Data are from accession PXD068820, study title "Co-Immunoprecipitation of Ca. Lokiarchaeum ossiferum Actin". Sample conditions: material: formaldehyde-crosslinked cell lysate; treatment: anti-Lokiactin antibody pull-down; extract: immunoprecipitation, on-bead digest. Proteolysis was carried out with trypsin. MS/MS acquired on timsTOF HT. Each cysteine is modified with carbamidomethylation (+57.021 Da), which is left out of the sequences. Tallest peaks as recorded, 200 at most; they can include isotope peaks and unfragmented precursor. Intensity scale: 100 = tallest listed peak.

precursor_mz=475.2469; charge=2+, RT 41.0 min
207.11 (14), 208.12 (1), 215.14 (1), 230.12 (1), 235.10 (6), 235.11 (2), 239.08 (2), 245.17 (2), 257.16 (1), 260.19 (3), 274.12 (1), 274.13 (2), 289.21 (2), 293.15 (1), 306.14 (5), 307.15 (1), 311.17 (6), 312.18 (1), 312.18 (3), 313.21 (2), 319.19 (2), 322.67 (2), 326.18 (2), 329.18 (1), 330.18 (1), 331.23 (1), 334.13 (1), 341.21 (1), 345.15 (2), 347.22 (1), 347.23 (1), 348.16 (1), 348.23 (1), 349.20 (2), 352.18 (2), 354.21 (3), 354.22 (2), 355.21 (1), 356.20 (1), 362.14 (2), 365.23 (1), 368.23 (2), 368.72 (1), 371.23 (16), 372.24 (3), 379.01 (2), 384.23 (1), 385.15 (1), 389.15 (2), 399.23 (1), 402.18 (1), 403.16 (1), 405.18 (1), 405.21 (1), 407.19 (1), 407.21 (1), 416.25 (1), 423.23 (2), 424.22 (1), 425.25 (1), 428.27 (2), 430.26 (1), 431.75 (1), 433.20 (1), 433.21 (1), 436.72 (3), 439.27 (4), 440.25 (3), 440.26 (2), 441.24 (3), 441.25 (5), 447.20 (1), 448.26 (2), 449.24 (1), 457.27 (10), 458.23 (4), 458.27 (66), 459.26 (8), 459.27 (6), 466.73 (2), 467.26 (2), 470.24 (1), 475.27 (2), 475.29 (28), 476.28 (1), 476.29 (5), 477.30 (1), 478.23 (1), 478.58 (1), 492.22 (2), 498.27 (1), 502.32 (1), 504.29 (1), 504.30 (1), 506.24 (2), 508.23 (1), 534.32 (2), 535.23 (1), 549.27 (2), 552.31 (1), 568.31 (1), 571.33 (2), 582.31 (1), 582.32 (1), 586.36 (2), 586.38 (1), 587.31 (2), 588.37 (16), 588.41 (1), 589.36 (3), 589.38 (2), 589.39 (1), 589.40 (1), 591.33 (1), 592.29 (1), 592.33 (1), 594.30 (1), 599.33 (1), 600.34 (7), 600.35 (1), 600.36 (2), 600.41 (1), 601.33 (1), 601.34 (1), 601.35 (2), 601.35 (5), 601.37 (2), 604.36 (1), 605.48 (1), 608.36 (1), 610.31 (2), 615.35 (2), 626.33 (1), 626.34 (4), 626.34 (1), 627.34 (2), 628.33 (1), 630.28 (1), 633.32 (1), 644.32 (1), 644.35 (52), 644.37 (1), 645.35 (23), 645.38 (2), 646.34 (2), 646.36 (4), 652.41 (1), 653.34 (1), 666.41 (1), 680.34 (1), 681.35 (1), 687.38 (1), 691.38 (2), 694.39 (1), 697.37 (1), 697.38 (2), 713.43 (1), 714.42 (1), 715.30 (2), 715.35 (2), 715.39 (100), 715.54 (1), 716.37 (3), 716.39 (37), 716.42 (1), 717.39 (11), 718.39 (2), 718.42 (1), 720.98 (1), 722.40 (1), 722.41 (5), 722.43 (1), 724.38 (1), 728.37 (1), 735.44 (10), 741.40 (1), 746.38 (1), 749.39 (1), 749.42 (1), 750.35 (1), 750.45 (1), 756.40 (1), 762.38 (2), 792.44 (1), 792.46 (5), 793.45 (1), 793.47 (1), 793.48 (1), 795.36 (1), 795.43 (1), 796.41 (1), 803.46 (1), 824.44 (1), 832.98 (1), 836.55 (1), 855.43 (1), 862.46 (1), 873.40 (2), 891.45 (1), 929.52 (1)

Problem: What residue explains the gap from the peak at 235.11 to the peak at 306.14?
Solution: Subtraction gives 71.03, which matches the residue mass of alanine (A) (71.04).

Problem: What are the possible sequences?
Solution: SFAWSPVR
Match confidence: 90%

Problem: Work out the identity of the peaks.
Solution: 235.11 -> b2, 257.16 -> y2-NH3, 306.14 -> b3, 307.15 -> b3 iso1, 322.67 -> y5++, 354.21 -> y3-NH3, 355.21 -> y3-NH3 iso1, 371.23 -> y3, 440.26 -> y4-H2O, 441.24 -> y4-NH3, 458.27 -> y4, 459.27 -> y4 iso1, 466.73 -> prec-NH3++, 470.24 -> int(WSPV), 492.22 -> b4, 626.34 -> y5-H2O, 627.34 -> y5-H2O iso1, 644.35 -> y5, 645.35 -> y5 iso1, 646.36 -> y5 iso2, 697.38 -> y6-H2O, 715.39 -> y6, 716.39 -> y6 iso1, 862.46 -> y7

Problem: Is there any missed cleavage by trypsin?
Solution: No.

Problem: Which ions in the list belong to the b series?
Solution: b2, b3 and b4.